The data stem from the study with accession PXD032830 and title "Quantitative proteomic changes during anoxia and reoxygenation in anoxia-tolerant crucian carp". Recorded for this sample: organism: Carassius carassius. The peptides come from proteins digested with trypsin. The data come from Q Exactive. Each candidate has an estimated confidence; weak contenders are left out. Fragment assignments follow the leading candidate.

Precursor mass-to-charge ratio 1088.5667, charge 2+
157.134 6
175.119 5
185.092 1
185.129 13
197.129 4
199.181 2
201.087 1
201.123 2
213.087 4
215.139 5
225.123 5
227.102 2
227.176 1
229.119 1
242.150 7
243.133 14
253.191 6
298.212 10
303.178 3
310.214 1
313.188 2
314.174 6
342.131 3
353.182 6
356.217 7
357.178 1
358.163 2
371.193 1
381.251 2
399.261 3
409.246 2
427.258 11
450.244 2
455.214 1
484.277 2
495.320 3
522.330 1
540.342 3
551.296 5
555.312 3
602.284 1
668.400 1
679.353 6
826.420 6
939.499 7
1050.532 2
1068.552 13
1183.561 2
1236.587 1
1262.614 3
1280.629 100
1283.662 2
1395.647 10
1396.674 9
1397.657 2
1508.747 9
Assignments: [(175.119, "y1 +R"), (303.178, "y2 +Q"), (450.244, "y3 +F"), (551.296, "y4 +T"), (679.353, "y5 +Q"), (826.420, "y6 +F"), (939.499, "y7 +L"), (1068.552, "y8 +E"), (1183.561, "y9 +D"), (1280.629, "y10 +P"), (1395.647, "y11 +D"), (1508.747, "y12 +L"), (185.129, "b2 +AL"), (298.212, "b3 +L"), (427.258, "b4 +E"), (540.342, "b5 +L"), (668.400, "b6 +Q"), (1050.532, "y8-H2O"), (1262.614, "y10-H2O"), (409.246, "b4-H2O"), (522.330, "b5-H2O"), (157.134, "a2"), (399.261, "a4"), (185.092, "internal DP-CO"), (199.181, "internal LL-CO"), (201.123, "internal LD-CO"), (213.087, "internal DP"), (215.139, "internal LE-CO"), (225.123, "internal LE-H2O"), (227.176, "internal LL"), (229.119, "internal LD"), (242.150, "internal LQ"), (243.133, "internal LE"), (342.131, "internal PDE"), (353.182, "internal ELQ-H2O"), (356.217, "internal LLE"), (357.178, "internal QLD"), (358.163, "internal DEL"), (371.193, "internal ELQ"), (455.214, "internal PDEL"), (484.277, "internal LELQ"), (602.284, "internal PDELF")]
ID: ALLELQLDPDELFQTFQR
Confidence: 99%
Mods: none | Precursor mass error: -1.1 ppm | Cleavages seen: 16 of 17 | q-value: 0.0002 | Precursor neutral mass: 2175.119 Da